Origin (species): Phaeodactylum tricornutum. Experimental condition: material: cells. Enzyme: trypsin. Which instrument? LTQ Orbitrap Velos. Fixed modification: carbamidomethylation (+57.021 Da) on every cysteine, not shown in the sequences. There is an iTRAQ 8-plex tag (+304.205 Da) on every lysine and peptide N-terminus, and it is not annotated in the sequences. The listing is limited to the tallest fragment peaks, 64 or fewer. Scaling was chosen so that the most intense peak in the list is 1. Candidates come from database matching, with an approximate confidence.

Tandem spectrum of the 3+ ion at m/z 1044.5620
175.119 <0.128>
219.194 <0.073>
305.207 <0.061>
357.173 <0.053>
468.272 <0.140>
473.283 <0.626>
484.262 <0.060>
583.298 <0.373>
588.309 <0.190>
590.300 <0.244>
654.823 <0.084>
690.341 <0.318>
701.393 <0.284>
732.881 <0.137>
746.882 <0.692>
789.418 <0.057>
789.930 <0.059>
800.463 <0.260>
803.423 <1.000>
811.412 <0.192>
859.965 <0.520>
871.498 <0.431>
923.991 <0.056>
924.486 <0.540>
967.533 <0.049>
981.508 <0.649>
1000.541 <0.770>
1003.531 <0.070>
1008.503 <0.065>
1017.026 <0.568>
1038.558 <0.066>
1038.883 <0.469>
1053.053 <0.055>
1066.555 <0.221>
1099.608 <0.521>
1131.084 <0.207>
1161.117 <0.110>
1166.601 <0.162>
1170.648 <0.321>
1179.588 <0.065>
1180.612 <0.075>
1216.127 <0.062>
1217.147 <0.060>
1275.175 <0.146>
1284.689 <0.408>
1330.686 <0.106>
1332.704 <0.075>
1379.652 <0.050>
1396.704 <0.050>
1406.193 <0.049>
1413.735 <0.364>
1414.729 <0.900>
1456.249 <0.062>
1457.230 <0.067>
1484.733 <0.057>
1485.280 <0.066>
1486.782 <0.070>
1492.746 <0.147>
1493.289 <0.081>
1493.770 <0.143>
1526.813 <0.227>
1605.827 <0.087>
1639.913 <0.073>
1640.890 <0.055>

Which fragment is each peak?
y1 +R 175.119, y4 +QGL 473.283, y5 +D 588.309, y6 +L 701.393, y7 +V 800.463, y8 +A 871.498, y9 +E 1000.541, y10 +V 1099.608, y11 +A 1170.648, y12 +N 1284.689, y13 +E 1413.735, y14 +L 1526.813, y15 +L 1639.913, y21^2 1161.117, y23^2 +LD 1275.175, y24^2 +D 1332.704, b1 +Y 468.272, b2 +D 583.298, b4 +LD 811.412, b5^2 +R 484.262, b7 +PD 1179.588, b7^2 590.300, b8^2 +E 654.823, b9^2 +A 690.341, b10 +L 1492.746, b10^2 746.882, b11 +L 1605.827, b11^2 803.423, b12^2 +L 859.965, b13^2 +E 924.486, b14^2 +N 981.508, b15^2 +A 1017.026, b16^2 +V 1066.555, b17^2 +E 1131.084, b18^2 +A 1166.601, b19^2 +V 1216.127, y13-NH3 1396.704, b15-NH3^2 1008.503, precursor-H2O^3 1038.558, precursor-NH3^3 1038.883

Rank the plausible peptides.
YDLDRPDEALLLENAVEAVLDQGLR, probability 99%

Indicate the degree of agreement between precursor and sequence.
Calculation gives m/z 1044.5557, hence an error of +6.0 ppm.

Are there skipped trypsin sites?
There are none.